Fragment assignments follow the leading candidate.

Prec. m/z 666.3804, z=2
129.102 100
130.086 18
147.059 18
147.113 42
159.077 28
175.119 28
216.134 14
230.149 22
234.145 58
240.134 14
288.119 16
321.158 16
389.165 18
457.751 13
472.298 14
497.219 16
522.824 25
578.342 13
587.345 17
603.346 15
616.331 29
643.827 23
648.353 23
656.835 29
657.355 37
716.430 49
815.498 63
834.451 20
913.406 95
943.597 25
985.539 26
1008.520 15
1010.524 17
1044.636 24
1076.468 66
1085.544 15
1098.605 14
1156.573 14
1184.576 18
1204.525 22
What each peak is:
ion	m/z
y1 +K	147.11
y2 +S	234.15
y6	603.35
y7 +I	716.43
y8 +V	815.50
y9 +K	943.60
y9 2+	472.30
y10 +T	1044.64
y10 2+	522.82
y11 2+ +E	587.35
b2 +SA	159.08
b3 +E	288.12
b4 +T	389.17
b6 +KV	616.33
b9 2+ +INA	457.75
b10 +A	985.54
b11 +I	1098.61
y1-H2O	129.10
y1-NH3	130.09
y2-H2O	216.13
y11-H2O 2+	578.34
int(TK)	230.15
Sequence: SAETKVINAAISK, confident, 99%
Modified residues: none | Formula: C57H102N16O20 | Mass error: +0.5 ppm | Cleavages seen: 10 of 12 | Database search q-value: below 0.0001 | Order not fixed by the main ion series: S1-A2, N8-A9

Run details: Sample organism: Akkermansia muciniphila ATCC BAA-835. Conditions of this sample: strain: MucT (ATCC BAA-835); material: cells; medium: basal medium; treatment: vehicle control; time: 12 h. Protein cleavage by trypsin. MS instrument: Orbitrap Exploris 480 | fragmentation: HCD.